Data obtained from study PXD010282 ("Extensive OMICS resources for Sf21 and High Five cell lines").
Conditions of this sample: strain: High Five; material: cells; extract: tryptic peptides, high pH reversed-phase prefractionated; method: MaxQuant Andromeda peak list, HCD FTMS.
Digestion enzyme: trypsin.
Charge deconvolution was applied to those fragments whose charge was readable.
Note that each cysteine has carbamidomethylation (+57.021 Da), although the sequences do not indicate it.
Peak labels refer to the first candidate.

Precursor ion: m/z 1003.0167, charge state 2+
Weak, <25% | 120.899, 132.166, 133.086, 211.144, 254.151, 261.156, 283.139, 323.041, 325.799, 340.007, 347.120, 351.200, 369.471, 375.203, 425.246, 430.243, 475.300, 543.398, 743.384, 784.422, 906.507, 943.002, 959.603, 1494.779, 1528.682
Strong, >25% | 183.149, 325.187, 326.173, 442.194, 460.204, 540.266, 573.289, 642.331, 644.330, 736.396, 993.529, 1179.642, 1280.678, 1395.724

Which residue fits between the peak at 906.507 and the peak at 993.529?
Spacing 87.022 -> serine (S), residue mass 87.032.

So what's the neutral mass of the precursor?
2004.019 Da, the result of (m/z minus 1.00728) times 2.

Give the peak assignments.
261.156: y2 +NK, 736.396: y6, 906.507: y8 +GI, 993.529: y9 +S, 1179.642: y11 +SV, 1280.678: y12 +T, 1395.724: y13 +D, 1494.779: y14 +V, 283.139: b3 +NAP, 326.173: internal PLD, 375.203: internal IFN, 540.266: internal PLDVD

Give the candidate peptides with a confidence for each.
  NAPLDVDTSVSGIFNTINK (confidence 99%)

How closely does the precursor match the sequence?
The m/z should be 1003.0155 in theory, so the error is +1.2 ppm.

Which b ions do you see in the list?
b3.

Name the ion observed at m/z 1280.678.
That peak, m/z 1280.678, is y12: the last 12 residues (TSVSGIFNTINK), charge 1+.